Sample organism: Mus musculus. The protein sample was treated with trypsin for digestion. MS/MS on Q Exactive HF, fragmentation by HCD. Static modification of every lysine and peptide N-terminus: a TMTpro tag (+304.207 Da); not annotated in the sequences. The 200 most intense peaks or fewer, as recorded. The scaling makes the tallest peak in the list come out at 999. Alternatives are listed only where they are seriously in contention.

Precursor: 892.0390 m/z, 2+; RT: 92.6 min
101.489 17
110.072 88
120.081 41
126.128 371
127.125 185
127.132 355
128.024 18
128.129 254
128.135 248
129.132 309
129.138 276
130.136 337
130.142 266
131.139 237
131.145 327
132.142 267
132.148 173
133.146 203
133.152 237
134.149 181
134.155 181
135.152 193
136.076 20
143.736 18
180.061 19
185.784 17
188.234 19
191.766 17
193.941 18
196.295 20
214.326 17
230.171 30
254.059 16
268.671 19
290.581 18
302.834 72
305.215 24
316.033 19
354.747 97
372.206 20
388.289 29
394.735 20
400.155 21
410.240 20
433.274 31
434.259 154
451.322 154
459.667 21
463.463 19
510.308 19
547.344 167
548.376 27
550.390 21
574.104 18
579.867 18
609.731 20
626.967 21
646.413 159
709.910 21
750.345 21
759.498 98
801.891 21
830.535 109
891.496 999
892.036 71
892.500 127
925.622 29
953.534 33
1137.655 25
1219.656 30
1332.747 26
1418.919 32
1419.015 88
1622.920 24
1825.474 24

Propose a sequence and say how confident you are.
ELVIAMEELK
Conf.: confident

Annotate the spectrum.
reporter (126.128), reporter (127.125), reporter (127.132), reporter (128.129), reporter (128.135), reporter (129.132), reporter (129.138), reporter (130.136), reporter (130.142), reporter (131.139), reporter (131.145), reporter (132.142), reporter (132.148), reporter (133.146), reporter (133.152), reporter (134.149), reporter (134.155), reporter (135.152), intact tag (305.215), b1 (434.259), y1 (451.322), b2 (547.344), b3 (646.413), b4 (759.498), b5 (830.535), precursor^2+ (892.036), y5 (953.534), y7 (1137.655), b8 (1219.656), b9 (1332.747)